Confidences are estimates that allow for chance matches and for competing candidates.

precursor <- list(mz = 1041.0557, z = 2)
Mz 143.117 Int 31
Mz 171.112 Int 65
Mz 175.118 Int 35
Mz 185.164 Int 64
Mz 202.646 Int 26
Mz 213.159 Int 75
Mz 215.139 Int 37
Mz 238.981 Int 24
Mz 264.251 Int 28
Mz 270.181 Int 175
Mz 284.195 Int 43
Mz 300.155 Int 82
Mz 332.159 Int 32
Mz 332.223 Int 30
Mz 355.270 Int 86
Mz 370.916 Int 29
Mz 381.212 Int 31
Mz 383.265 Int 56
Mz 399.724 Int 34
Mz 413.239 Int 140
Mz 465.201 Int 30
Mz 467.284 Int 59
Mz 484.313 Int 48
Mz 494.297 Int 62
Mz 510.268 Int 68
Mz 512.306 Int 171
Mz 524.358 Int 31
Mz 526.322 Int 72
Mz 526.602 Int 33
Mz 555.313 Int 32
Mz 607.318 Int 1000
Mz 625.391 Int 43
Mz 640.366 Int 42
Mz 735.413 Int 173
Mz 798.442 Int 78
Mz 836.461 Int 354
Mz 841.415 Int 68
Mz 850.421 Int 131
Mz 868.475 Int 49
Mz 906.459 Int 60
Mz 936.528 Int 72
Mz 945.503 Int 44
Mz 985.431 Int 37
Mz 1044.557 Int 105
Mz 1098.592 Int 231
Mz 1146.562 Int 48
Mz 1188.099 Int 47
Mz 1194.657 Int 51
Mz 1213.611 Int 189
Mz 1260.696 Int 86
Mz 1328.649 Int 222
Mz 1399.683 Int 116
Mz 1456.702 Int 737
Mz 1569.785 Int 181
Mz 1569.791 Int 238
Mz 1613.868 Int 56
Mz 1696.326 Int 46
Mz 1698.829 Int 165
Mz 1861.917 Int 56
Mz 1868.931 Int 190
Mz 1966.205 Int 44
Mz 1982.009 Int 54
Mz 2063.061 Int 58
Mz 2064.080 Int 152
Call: VLGLELGADDYVTKPFSTR
How sure: 0.90
Monoisotopic mass: 2080.0841 Da
Precursor error: +6.1 ppm
Explained intensity: 73%
Neutral mass: 2080.097 Da
Order not shown by the fragments: F16-T18
Marked peaks:
143.117: LG-CO internal
171.112: LG internal
175.118: y1
185.164: a2
213.159: b2
270.181: b3
284.195: LGL internal
300.155: GLE internal
332.159: PFS internal
355.270: a4
383.265: b4
413.239: LGLE internal
484.313: a5
494.297: b5-H2O
510.268: y4
512.306: b5
607.318: y5
625.391: b6
735.413: y6
836.461: y7
868.475: b9
906.459: y16++
1098.592: y9
1146.562: b11
1213.611: y10
1328.649: y11
1399.683: y12
1456.702: y13
1569.791: y14
1698.829: y15
1868.931: y17
1982.009: y18

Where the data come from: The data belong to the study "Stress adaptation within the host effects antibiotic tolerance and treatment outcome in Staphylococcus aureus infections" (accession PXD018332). Sample organism: Staphylococcus aureus. Sample conditions: extract: insoluble protein fraction, trypsin digest. Protein cleavage by trypsin. MS used: Q Exactive.